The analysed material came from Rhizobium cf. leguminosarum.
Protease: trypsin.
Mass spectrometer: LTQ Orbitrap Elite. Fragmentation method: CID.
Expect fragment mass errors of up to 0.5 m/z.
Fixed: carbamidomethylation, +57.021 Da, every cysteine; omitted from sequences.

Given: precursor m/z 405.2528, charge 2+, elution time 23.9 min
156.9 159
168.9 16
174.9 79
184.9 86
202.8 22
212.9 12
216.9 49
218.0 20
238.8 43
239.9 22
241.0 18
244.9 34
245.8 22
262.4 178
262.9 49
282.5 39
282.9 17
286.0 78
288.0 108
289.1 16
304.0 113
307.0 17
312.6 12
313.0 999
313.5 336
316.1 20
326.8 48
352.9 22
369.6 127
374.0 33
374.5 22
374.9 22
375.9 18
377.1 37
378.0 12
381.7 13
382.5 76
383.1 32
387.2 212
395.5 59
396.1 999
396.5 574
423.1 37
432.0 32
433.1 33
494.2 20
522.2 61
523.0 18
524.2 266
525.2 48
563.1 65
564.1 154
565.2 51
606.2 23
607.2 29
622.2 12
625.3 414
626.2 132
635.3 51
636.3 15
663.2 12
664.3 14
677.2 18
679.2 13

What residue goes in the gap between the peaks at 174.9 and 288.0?
It works out to 113.1, which fits leucine or isoleucine (L/I) (residue mass 113.1).

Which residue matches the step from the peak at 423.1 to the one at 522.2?
Gap 99.1: valine (V), residue mass 99.1.

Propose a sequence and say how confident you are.
ALTHVLR
ID confidence: 99%

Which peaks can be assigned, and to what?
y5^2 (313.0); prec-H2O^2 (396.1); y5 (625.3); y4 (524.2); y3 (387.2); y4^2 (262.4); a2 or y1-H2O (156.9); y5 iso1 (626.2); y6^2 (369.6); y5-H2O^2 (304.0); y2 (288.0); b2 (184.9); y1 (174.9); b3 (286.0); b5 (522.2); b6 (635.3); y4 iso1 (525.2); b4 (423.1); b5 iso1 (523.0); b6 iso1 (636.3)

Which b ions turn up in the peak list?
b2, b3, b4, b5 and b6.

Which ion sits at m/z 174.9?
m/z 174.9 represents y1, namely the last residue (R), charge 1+.

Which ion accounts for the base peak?
For m/z 313.0, the assignment is y5^2: the last 5 residues (THVLR), charge 2+.

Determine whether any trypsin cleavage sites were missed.
The peptide contains none.